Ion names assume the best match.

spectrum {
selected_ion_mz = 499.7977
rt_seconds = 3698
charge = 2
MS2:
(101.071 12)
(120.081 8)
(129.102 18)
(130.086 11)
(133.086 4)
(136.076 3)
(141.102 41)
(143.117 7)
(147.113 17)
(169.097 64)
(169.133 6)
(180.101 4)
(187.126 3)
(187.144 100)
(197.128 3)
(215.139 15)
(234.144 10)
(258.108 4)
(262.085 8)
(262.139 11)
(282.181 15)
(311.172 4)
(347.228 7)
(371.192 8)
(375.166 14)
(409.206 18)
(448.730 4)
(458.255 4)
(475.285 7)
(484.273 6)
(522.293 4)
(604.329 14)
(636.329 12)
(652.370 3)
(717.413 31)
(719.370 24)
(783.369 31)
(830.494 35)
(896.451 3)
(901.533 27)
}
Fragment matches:
m/z 101.071: imm Q
m/z 129.102: y1-H2O
m/z 130.086: y1-NH3
m/z 141.102: a2
m/z 147.113: y1
m/z 169.097: b2
m/z 234.144: y2
m/z 258.108: int EQ
m/z 282.181: b3
m/z 347.228: y3
m/z 371.192: int LEQ
m/z 475.285: y4
m/z 484.273: int ILEQ
m/z 604.329: y5
m/z 652.370: b6
m/z 717.413: y6
m/z 830.494: y7
m/z 901.533: y8
Top candidate: PAILEQLSK - 0.99
Molecular formula: C45H79N11O14
Mass error: +0.1 ppm
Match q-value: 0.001
Order not shown by the fragments: none

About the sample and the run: Species of origin: Marchantia polymorpha. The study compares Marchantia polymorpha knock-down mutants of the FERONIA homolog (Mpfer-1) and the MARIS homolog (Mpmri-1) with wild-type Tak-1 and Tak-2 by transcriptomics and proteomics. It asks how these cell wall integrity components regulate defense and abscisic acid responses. Recorded for this sample: run type: fraction series; material: thallus with rhizoids; pooled conditions: Tak-1, Tak-2, Mpfer-1, Mpmri-1; extract: strong cation exchange fractionation; fraction: SCX fraction 5. Proteolysis: trypsin. Instrument used: Q Exactive Plus. Fragmentation used: HCD.